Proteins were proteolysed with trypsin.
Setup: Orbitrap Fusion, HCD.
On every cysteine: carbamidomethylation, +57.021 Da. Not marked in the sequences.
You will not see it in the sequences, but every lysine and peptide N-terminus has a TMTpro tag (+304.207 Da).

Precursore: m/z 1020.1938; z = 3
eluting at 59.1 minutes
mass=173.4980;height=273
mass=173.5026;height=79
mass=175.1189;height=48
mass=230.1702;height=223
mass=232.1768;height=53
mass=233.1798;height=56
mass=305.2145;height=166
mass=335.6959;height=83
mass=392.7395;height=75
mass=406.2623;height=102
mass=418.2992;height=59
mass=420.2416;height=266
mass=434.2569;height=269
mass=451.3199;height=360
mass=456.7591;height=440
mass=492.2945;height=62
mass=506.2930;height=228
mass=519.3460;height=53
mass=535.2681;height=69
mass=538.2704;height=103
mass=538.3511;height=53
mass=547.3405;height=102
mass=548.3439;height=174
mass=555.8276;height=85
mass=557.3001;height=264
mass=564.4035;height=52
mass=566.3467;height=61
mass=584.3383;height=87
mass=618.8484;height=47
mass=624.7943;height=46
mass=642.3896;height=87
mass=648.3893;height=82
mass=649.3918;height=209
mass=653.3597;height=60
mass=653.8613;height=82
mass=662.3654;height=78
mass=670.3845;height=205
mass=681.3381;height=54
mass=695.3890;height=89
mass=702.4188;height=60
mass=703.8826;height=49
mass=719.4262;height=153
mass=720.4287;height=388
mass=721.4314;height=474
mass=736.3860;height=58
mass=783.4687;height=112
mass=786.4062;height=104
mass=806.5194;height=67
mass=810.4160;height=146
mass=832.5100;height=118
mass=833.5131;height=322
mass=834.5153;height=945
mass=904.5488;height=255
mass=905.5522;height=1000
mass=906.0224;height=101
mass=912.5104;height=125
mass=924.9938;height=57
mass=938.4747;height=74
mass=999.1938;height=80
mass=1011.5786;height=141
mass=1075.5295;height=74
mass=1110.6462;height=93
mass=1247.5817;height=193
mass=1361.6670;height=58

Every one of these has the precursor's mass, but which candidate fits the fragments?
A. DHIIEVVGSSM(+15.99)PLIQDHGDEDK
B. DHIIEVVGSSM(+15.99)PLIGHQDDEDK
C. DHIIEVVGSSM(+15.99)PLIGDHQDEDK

Answer: C
Per candidate, the matched b and y ions number 17 for A, 17 for B and 20 for C.

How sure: confident
Fragment assignments: 305.2145 = tag ion, 335.6959 = b3²⁺, 420.2416 = b1, 451.3199 = y1, 456.7591 = b5²⁺, 506.2930 = b6²⁺, 538.2704 = y6²⁺, 555.8276 = b7²⁺, 557.3001 = b2, 566.3467 = y2, 584.3383 = b8²⁺, 618.8484 = b9-H2O²⁺, 642.3896 = a3, 662.3654 = b10-H2O²⁺, 670.3845 = b3, 695.3890 = y3, 783.4687 = b4, 810.4160 = y4, 912.5104 = b5, 938.4747 = y5, 1011.5786 = b6, 1075.5295 = y6, 1110.6462 = b7, 1247.5817 = y8